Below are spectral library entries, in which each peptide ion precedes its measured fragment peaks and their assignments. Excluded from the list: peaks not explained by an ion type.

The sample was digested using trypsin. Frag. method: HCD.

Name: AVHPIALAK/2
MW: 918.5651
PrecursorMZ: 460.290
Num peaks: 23
110.072 100 imm H
129.103 57 y1-H2O
130.087 23 y1-NH3
143.119 32 a2
147.114 40 y1
171.113 12 b2
201.124 21 y2-NH3
218.151 14 y2
282.182 26 internal PIA
290.163 27 b3-H2O
306.706 6 y6++
308.173 40 b3
331.232 8 y3
375.238 19 y7++
395.264 11 internal PIAL
402.270 9 y4
419.240 5 internal HPIA
466.301 8 internal PIALA
515.355 6 y5
589.348 7 b6
612.410 55 y6
702.426 7 b7
749.471 6 y7
How sure: very high, 99%